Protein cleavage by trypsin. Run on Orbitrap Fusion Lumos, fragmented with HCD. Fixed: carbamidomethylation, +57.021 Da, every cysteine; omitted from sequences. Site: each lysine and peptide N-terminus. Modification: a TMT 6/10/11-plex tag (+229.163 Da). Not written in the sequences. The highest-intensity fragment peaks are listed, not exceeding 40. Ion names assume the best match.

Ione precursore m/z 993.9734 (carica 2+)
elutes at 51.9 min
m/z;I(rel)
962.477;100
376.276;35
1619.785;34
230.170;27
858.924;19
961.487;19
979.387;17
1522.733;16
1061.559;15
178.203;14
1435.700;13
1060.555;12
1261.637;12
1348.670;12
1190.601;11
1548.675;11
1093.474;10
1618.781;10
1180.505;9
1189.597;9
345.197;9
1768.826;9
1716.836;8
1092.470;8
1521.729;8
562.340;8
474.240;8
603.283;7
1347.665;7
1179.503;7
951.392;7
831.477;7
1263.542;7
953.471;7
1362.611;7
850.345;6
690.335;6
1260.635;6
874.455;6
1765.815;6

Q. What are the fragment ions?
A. whole tag = 230.170; b1 = 345.197; y1 = 376.276; b2 = 474.240; y3 = 562.340; b3 = 603.283; y6-64 = 831.477; b5 = 850.345; a6 = 951.392; b6 = 979.387; b7 = 1092.470; b7 M+1 = 1093.474; b8 = 1179.503; b8 M+1 = 1180.505

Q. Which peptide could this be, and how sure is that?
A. DEECSELSM(ox)VADK [almost certain]

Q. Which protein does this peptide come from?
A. Major urinary protein 11 (Mup11, P04938), residues 80 to 92; number of other genes with the same peptide: 16.

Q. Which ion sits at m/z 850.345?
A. The ion b5 accounts for m/z 850.345: the first 5 residues (DEECS), charge 1+.

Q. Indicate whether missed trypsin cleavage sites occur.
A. None.

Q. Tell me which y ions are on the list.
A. y1 and y3.